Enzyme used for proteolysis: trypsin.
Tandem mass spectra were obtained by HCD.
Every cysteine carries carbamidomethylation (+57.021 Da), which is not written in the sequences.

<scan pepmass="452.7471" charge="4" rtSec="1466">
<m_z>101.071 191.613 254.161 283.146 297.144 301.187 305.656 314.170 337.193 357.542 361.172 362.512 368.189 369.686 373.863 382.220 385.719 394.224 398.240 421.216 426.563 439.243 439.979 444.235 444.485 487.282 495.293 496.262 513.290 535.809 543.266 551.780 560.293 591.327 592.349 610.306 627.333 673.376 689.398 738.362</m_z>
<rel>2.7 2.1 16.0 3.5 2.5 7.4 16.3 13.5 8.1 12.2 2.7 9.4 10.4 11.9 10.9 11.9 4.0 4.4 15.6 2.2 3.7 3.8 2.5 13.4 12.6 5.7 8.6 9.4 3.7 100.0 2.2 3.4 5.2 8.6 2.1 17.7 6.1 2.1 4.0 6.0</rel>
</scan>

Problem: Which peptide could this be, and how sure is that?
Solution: RPQGGNQPQRPPPPPGK
Posterior probability: 99%

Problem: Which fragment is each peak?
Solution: y3 +PGK at 301.187 | y4 +P at 398.240 | y5 +P at 495.293 | y6 +P at 592.349 | y7 +P at 689.398 | y9++ +QR at 487.282 | y10++ +P at 535.809 | y10+++ at 357.542 | b2 +RP at 254.161 | b3 +Q at 382.220 | b3++ at 191.613 | b4 +G at 439.243 | b5 +G at 496.262 | b6 +N at 610.306 | b6++ at 305.656 | b7 +Q at 738.362 | b7++ at 369.686 | b10++ +PQR at 560.293 | b10+++ at 373.863 | y11-NH3++ at 591.327 | b6-NH3++ at 297.144 | b7-NH3++ at 361.172 | b10-NH3++ at 551.780 | int(PQRPPP) at 673.376 | imm(Q) at 101.071

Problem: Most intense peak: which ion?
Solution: m/z 535.809 is labelled y10++, which refers to the last 10 residues (PQRPPPPPGK), charge 2+.

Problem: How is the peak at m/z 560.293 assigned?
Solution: m/z 560.293 represents b10++, namely the first 10 residues (RPQGGNQPQR), charge 2+.

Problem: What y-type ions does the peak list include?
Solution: y3, y4, y5, y6, y7, y9 and y10.

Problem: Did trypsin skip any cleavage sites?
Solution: Count: 0.